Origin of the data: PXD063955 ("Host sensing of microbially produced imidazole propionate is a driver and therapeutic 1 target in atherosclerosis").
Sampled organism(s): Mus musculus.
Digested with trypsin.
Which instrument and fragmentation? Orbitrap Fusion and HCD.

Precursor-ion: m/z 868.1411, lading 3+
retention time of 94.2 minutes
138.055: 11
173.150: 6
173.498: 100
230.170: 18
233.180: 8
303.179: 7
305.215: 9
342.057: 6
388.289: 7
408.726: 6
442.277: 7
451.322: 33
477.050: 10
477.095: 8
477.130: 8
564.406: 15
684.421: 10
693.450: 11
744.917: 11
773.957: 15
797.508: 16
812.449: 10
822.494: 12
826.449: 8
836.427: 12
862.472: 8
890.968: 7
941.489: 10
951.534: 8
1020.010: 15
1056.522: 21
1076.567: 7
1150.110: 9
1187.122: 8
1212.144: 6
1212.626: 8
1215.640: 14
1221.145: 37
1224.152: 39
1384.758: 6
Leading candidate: YSEK[+304.2071]EDK[+304.2071]YEEEIK[+304.2071] (99%)
Modifications: a TMTpro tag on K4, a TMTpro tag on K7 and a TMTpro tag on K13
Formula: C98[13C]21H187N19[15N]6O38
Intensity explained: 34%
Bond coverage: 9 of 12
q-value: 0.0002
Protein: Tropomyosin alpha-4 chain (Tpm4, Q6IRU2)
Position in protein: 178-190
Species: Mus musculus
Measured neutral mass: 2601.401 Da
Ions assigned:
  451.322 y(1)
  564.406 y(2)
  693.450 y(3)
  822.494 y(4)
  951.534 y(5)
  773.957 y(7)^2
  812.449 b(4)
  941.489 b(5)
  1056.522 b(6)
  744.917 b(7)^2
  826.449 b(8)^2
  890.968 b(9)^2
  1020.010 b(11)^2
  862.472 prec-17^3
  305.215 cleaved tag